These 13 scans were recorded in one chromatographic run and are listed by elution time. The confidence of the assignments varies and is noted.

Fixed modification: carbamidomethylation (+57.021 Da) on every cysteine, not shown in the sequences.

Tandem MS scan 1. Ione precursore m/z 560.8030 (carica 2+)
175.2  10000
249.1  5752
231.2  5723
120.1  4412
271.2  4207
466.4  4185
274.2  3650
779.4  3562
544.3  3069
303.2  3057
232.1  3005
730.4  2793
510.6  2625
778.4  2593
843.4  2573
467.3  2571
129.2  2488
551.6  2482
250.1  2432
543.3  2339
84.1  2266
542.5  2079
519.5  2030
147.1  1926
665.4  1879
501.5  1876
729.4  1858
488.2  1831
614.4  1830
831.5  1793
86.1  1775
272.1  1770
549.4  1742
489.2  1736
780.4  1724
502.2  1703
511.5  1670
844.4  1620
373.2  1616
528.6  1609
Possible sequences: unassigned

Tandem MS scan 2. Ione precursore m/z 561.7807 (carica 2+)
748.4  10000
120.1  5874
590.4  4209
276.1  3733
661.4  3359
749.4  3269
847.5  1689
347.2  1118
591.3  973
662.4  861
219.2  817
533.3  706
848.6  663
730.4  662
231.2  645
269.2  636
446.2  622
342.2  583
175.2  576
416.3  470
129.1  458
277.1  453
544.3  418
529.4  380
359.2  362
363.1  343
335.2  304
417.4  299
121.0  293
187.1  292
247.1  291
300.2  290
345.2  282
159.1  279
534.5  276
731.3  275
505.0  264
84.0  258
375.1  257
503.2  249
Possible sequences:
- AGFVSAGSSPSR - very high
Formula: C47H75N15O17
Monoisotopic mass: 1121.5465 Da
Precursor error: +0.3 ppm
Matched intensity: 82%
Bonds covered: 8 of 11
Protein's organism: Toxoplasma gondii
Fragment assignments:
748.4  10000 = y8
120.1  5874 = imm. F
590.4  4209 = y6
276.1  3733 = b3
661.4  3359 = y7
749.4  3269 = y8 13C
847.5  1689 = y9
347.2  1118 = a4
591.3  973 = y6 13C
662.4  861 = y7 13C
219.2  817 = none
533.3  706 = none
848.6  663 = y9 13C
730.4  662 = y8-H2O
231.2  645 = none
269.2  636 = none
446.2  622 = y4
342.2  583 = y3-NH3
175.2  576 = y1
416.3  470 = none
129.1  458 = b2
277.1  453 = none
544.3  418 = none
529.4  380 = none
359.2  362 = y3
363.1  343 = none
335.2  304 = none
417.4  299 = none
121.0  293 = none
187.1  292 = none
247.1  291 = none
300.2  290 = none
345.2  282 = none
159.1  279 = none
534.5  276 = none
731.3  275 = none
505.0  264 = none
84.0  258 = none
375.1  257 = none
503.2  249 = none

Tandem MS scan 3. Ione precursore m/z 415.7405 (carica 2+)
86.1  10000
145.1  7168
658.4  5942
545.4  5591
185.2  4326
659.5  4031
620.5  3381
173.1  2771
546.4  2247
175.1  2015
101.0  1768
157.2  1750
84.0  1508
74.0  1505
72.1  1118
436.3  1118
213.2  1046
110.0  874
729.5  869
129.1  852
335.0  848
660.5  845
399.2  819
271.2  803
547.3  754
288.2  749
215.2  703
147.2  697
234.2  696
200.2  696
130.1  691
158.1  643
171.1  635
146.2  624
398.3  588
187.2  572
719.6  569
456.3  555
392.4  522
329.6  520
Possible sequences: unassigned

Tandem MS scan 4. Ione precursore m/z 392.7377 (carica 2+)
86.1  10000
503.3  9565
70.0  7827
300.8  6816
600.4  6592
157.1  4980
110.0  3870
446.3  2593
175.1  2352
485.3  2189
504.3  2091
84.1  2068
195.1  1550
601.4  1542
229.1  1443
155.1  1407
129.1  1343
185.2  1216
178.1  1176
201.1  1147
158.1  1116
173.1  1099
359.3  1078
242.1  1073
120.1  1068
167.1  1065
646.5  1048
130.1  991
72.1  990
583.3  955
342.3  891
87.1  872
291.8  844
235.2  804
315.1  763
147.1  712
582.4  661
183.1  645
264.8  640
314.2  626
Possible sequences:
- AIPGSLAR - high
Formula: C34H61N11O10
Monoisotopic mass: 783.4603 Da
Precursor error: +0.7 ppm
Matched intensity: 70%
Bonds covered: 5 of 7
Protein's organism: Toxoplasma gondii
Fragment assignments:
86.1  10000 = imm. L/I
503.3  9565 = y5
70.0  7827 = imm. P
300.8  6816 = y6++
600.4  6592 = y6
157.1  4980 = a2 or y1-H2O
110.0  3870 = none
446.3  2593 = y4
175.1  2352 = y1
485.3  2189 = y5-H2O
504.3  2091 = y5 13C
84.1  2068 = none
195.1  1550 = none
601.4  1542 = y6 13C
229.1  1443 = none
155.1  1407 = none
129.1  1343 = none
185.2  1216 = b2
178.1  1176 = none
201.1  1147 = none
158.1  1116 = none
173.1  1099 = none
359.3  1078 = y3
242.1  1073 = none
120.1  1068 = none
167.1  1065 = b2-H2O
646.5  1048 = none
130.1  991 = none
72.1  990 = none
583.3  955 = y6-NH3
342.3  891 = y3-NH3
87.1  872 = none
291.8  844 = none
235.2  804 = none
315.1  763 = none
147.1  712 = none
582.4  661 = y6-H2O
183.1  645 = none
264.8  640 = none
314.2  626 = none

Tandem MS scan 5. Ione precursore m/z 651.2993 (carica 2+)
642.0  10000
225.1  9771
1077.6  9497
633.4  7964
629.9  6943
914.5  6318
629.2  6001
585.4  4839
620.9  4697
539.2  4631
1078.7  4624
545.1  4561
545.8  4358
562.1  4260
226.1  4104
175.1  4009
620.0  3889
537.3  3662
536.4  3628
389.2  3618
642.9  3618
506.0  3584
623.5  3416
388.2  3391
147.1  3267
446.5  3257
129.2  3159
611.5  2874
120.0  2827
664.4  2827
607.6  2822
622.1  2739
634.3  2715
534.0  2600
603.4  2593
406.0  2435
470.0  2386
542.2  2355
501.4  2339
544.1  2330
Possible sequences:
- SHYSYFASSPR - high
Formula: C59H80N16O18
Monoisotopic mass: 1300.5836 Da
Precursor error: +0.3 ppm
Matched intensity: 34%
Bonds covered: 4 of 10
Protein's organism: Toxoplasma gondii
Fragment assignments:
642.0  10000 = prec-H2O++
225.1  9771 = b2
1077.6  9497 = y9
633.4  7964 = none
629.9  6943 = none
914.5  6318 = y8
629.2  6001 = none
585.4  4839 = none
620.9  4697 = none
539.2  4631 = y9++
1078.7  4624 = y9 13C
545.1  4561 = none
545.8  4358 = none
562.1  4260 = none
226.1  4104 = none
175.1  4009 = y1
620.0  3889 = none
537.3  3662 = none
536.4  3628 = none
389.2  3618 = none
642.9  3618 = none
506.0  3584 = none
623.5  3416 = none
388.2  3391 = b3
147.1  3267 = none
446.5  3257 = none
129.2  3159 = none
611.5  2874 = none
120.0  2827 = imm. F
664.4  2827 = y6
607.6  2822 = none
622.1  2739 = none
634.3  2715 = none
534.0  2600 = none
603.4  2593 = none
406.0  2435 = none
470.0  2386 = none
542.2  2355 = none
501.4  2339 = none
544.1  2330 = none

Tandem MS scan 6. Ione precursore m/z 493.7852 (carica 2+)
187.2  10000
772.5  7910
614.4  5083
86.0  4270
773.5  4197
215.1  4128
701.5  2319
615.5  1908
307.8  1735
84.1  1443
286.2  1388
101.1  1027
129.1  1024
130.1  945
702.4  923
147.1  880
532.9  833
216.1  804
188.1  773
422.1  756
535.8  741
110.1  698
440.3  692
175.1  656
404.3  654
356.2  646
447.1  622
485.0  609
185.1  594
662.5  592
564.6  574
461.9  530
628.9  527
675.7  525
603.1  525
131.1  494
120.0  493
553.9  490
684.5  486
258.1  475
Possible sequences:
- TLASPLASAR - high
Formula: C42H75N13O14
Monoisotopic mass: 985.5556 Da
Precursor error: +0.2 ppm
Matched intensity: 73%
Bonds covered: 5 of 9
Protein's organism: Toxoplasma gondii
Fragment assignments:
187.2  10000 = a2
772.5  7910 = y8
614.4  5083 = y6
86.0  4270 = imm. L/I
773.5  4197 = y8 13C
215.1  4128 = b2
701.5  2319 = y7
615.5  1908 = y6 13C
307.8  1735 = y6++
84.1  1443 = none
286.2  1388 = b3
101.1  1027 = none
129.1  1024 = none
130.1  945 = none
702.4  923 = y7 13C
147.1  880 = none
532.9  833 = none
216.1  804 = none
188.1  773 = none
422.1  756 = none
535.8  741 = none
110.1  698 = none
440.3  692 = none
175.1  656 = y1
404.3  654 = y4
356.2  646 = b4-NH3
447.1  622 = none
485.0  609 = prec-H2O++
185.1  594 = none
662.5  592 = none
564.6  574 = none
461.9  530 = none
628.9  527 = none
675.7  525 = none
603.1  525 = none
131.1  494 = none
120.0  493 = none
553.9  490 = none
684.5  486 = none
258.1  475 = a3

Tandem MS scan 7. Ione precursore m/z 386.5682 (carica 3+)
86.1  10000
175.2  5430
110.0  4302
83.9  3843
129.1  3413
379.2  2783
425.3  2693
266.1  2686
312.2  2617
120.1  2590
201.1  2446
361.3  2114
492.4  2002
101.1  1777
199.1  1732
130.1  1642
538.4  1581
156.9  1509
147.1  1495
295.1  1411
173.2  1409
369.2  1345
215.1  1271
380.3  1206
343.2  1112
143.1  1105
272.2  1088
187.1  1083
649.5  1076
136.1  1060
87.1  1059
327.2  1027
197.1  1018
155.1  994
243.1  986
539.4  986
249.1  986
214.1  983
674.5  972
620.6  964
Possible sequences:
- HQLLQLLHR - high
Formula: C52H88N18O12
Monoisotopic mass: 1156.6829 Da
Precursor error: -0.1 ppm
Matched intensity: 44%
Bonds covered: 6 of 8
Protein's organism: Toxoplasma gondii
Fragment assignments:
86.1  10000 = imm. L/I
175.2  5430 = y1
110.0  4302 = imm. H
83.9  3843 = none
129.1  3413 = none
379.2  2783 = b3
425.3  2693 = y3
266.1  2686 = b2
312.2  2617 = y2
120.1  2590 = none
201.1  2446 = none
361.3  2114 = none
492.4  2002 = b4 or b8++
101.1  1777 = none
199.1  1732 = none
130.1  1642 = none
538.4  1581 = y4
156.9  1509 = none
147.1  1495 = none
295.1  1411 = none
173.2  1409 = none
369.2  1345 = none
215.1  1271 = none
380.3  1206 = none
343.2  1112 = none
143.1  1105 = none
272.2  1088 = none
187.1  1083 = none
649.5  1076 = none
136.1  1060 = none
87.1  1059 = none
327.2  1027 = none
197.1  1018 = none
155.1  994 = none
243.1  986 = none
539.4  986 = none
249.1  986 = b2-NH3
214.1  983 = none
674.5  972 = none
620.6  964 = none

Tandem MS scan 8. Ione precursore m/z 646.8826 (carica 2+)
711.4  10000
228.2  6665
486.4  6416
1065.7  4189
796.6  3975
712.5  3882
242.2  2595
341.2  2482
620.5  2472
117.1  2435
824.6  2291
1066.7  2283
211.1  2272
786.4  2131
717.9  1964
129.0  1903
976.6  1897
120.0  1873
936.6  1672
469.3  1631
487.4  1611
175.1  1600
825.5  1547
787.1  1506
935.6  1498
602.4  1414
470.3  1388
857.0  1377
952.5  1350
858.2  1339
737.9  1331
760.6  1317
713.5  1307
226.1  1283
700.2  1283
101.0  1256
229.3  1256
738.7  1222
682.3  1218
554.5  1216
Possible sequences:
- VQLQIPQPIEK - high
Formula: C59H101N15O17
Monoisotopic mass: 1291.7500 Da
Precursor error: +0.5 ppm
Matched intensity: 53%
Bonds covered: 5 of 10
Protein's organism: Toxoplasma gondii
Fragment assignments:
711.4  10000 = y6
228.2  6665 = b2
486.4  6416 = y4
1065.7  4189 = y9
796.6  3975 = none
712.5  3882 = y6 13C
242.2  2595 = none
341.2  2482 = b3
620.5  2472 = none
117.1  2435 = none
824.6  2291 = y7
1066.7  2283 = y9 13C
211.1  2272 = b2-NH3
786.4  2131 = none
717.9  1964 = none
129.0  1903 = none
976.6  1897 = none
120.0  1873 = none
936.6  1672 = none
469.3  1631 = b4 or y4-NH3
487.4  1611 = y4 13C
175.1  1600 = none
825.5  1547 = y7 13C
787.1  1506 = none
935.6  1498 = y8-NH3
602.4  1414 = none
470.3  1388 = none
857.0  1377 = none
952.5  1350 = y8
858.2  1339 = none
737.9  1331 = none
760.6  1317 = none
713.5  1307 = none
226.1  1283 = none
700.2  1283 = none
101.0  1256 = none
229.3  1256 = none
738.7  1222 = none
682.3  1218 = none
554.5  1216 = a5

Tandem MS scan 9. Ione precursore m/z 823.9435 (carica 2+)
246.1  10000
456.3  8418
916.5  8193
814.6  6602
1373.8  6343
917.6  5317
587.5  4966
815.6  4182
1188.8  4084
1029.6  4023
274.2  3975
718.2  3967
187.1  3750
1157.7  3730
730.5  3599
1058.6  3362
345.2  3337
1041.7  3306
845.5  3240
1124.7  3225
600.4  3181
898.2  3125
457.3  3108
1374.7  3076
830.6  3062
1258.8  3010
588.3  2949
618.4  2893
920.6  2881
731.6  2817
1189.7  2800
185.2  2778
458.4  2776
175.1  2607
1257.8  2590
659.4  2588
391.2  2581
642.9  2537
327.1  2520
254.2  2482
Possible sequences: no peptide assigned

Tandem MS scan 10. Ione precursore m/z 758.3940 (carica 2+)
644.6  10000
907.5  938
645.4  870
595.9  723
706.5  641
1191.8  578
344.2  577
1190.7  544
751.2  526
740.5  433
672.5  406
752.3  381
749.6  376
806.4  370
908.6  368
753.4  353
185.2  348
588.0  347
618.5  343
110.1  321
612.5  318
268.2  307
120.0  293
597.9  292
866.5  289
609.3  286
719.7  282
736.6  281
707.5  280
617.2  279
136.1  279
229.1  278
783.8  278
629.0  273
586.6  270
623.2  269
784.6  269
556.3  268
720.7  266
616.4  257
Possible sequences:
- LDPPSVTSLSSAWR - high
Formula: C67H106N18O22
Monoisotopic mass: 1514.7729 Da
Precursor error: +0.4 ppm
Matched intensity: 58%
Bonds covered: 4 of 13
Protein's organism: Toxoplasma gondii
Fragment assignments:
644.6  10000 = y12++
907.5  938 = y8
645.4  870 = none
595.9  723 = y11++
706.5  641 = none
1191.8  578 = none
344.2  577 = y2-NH3
1190.7  544 = y11
751.2  526 = none
740.5  433 = none
672.5  406 = none
752.3  381 = none
749.6  376 = prec-H2O++
806.4  370 = y7
908.6  368 = y8 13C
753.4  353 = none
185.2  348 = none
588.0  347 = none
618.5  343 = none
110.1  321 = none
612.5  318 = none
268.2  307 = none
120.0  293 = none
597.9  292 = none
866.5  289 = none
609.3  286 = b6
719.7  282 = none
736.6  281 = none
707.5  280 = none
617.2  279 = none
136.1  279 = none
229.1  278 = b2
783.8  278 = none
629.0  273 = none
586.6  270 = none
623.2  269 = none
784.6  269 = none
556.3  268 = none
720.7  266 = none
616.4  257 = none

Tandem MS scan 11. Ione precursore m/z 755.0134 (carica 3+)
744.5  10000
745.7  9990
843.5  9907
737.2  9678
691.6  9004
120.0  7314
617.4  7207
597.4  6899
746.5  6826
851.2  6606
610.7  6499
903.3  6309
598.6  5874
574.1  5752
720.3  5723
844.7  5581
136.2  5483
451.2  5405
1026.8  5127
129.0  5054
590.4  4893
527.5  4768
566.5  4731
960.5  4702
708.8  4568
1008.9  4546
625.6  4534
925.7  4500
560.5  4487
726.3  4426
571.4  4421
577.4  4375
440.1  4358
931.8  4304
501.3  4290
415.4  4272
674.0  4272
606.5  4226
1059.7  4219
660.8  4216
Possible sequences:
- AGESAM[Oxidation]YSFEDSEVFSLLHK - high
Formula: C100H147N23O35S
Monoisotopic mass: 2262.0151 Da
Precursor error: +1.5 ppm
Matched intensity: 29%
Bonds covered: 7 of 19
Protein's organism: Toxoplasma gondii
Fragment assignments:
744.5  10000 = y6
745.7  9990 = none
843.5  9907 = y7
737.2  9678 = none
691.6  9004 = none
120.0  7314 = imm. F
617.4  7207 = none
597.4  6899 = y5
746.5  6826 = none
851.2  6606 = y14++
610.7  6499 = none
903.3  6309 = none
598.6  5874 = none
574.1  5752 = none
720.3  5723 = none
844.7  5581 = y7 13C
136.2  5483 = imm. Y
451.2  5405 = none
1026.8  5127 = none
129.0  5054 = b2
590.4  4893 = none
527.5  4768 = none
566.5  4731 = none
960.5  4702 = none
708.8  4568 = none
1008.9  4546 = none
625.6  4534 = none
925.7  4500 = none
560.5  4487 = none
726.3  4426 = b7
571.4  4421 = none
577.4  4375 = none
440.1  4358 = none
931.8  4304 = none
501.3  4290 = none
415.4  4272 = none
674.0  4272 = none
606.5  4226 = none
1059.7  4219 = y9
660.8  4216 = none

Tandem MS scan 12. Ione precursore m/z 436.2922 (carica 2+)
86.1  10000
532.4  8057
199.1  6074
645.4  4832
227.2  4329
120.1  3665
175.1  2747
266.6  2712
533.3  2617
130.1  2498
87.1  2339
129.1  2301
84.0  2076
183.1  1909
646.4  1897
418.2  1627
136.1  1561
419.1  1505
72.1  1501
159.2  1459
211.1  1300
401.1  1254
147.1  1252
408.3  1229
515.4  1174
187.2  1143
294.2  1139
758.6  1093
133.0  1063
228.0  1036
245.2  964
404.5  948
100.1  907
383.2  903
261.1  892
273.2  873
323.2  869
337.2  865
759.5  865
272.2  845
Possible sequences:
- LLLPLFR - low
- LLLLFPR - very low
More than one sequence is compatible with the scan.
Fragment assignments, assuming the first:
86.1  10000 = none
532.4  8057 = y4
199.1  6074 = a2
645.4  4832 = y5
227.2  4329 = b2
120.1  3665 = imm. F
175.1  2747 = y1
266.6  2712 = y4++
533.3  2617 = y4 13C
130.1  2498 = none
87.1  2339 = none
129.1  2301 = none
84.0  2076 = none
183.1  1909 = none
646.4  1897 = y5 13C
418.2  1627 = y3-NH3
136.1  1561 = none
419.1  1505 = none
72.1  1501 = none
159.2  1459 = none
211.1  1300 = none
401.1  1254 = none
147.1  1252 = none
408.3  1229 = none
515.4  1174 = none
187.2  1143 = none
294.2  1139 = none
758.6  1093 = y6
133.0  1063 = none
228.0  1036 = none
245.2  964 = none
404.5  948 = none
100.1  907 = none
383.2  903 = none
261.1  892 = none
273.2  873 = none
323.2  869 = y5++ or b3-NH3
337.2  865 = none
759.5  865 = none
272.2  845 = none

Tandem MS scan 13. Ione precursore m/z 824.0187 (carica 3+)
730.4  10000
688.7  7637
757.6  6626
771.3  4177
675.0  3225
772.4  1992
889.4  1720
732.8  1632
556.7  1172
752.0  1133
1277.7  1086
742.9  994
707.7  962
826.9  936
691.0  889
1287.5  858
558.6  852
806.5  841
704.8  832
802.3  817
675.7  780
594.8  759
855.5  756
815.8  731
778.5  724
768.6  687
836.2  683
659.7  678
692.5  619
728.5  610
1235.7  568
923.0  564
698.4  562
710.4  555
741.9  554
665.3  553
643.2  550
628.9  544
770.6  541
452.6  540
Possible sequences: none found

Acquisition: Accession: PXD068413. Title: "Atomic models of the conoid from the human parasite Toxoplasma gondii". Organism: Toxoplasma gondii. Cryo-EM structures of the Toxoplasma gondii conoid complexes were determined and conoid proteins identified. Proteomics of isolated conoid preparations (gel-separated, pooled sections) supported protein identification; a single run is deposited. Isolated conoid preparation run on 12% Bis-Tris SDS-PAGE, lanes cut into three sections and pooled, in-gel trypsin digestion; 2 h gradient on C18 CSH nanocolumn, Orbitrap Eclipse OT-IT-HCD. Peptides were generated by digestion with trypsin. Spectra from Orbitrap Eclipse. Fragment m/z values are accurate only to about 0.5.